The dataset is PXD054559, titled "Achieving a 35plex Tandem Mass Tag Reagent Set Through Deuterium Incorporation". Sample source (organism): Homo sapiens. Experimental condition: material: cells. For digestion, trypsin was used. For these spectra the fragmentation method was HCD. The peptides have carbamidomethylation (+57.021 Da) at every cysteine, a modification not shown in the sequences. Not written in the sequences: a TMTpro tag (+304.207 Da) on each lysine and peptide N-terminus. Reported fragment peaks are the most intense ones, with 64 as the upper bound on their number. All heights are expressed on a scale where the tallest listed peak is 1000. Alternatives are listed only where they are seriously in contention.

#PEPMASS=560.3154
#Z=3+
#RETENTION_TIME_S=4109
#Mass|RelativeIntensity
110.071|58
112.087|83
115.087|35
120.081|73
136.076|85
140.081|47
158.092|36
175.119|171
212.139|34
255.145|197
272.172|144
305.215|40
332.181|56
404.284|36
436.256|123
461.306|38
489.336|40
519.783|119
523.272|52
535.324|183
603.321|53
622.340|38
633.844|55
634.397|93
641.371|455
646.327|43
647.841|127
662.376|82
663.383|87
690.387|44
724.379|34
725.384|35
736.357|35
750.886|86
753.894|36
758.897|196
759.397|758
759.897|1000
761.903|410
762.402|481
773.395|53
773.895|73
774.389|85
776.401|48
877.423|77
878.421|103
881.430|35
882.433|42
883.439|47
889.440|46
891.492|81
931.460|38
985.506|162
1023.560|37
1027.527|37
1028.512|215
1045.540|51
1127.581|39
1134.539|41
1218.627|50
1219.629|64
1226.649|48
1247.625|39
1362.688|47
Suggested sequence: MVVPGLDGAQIPR plus a sodium ion in place of a proton (+21.982 Da), site not determined
Chance of being right: 90%
Source protein: Fatty acid synthase (FASN, P49327); Position in protein: 1159-1171; Protein's organism: Homo sapiens; Observed mass: 1677.924 Da
Marked peaks:
641.371,y6
1028.512,y10-NH3
255.145,y2-NH3
535.324,b2
175.119,y1
272.172,y2
436.256,b1
634.397,b3
112.087,imm. R-NH3
523.272,y10^2
1045.540,y10
1226.649,y12-NH3
305.215,tag ion
1127.581,y11-NH3
622.340,y12^2
931.460,y9-NH3
1027.527,y10-H2O
158.092,y1-NH3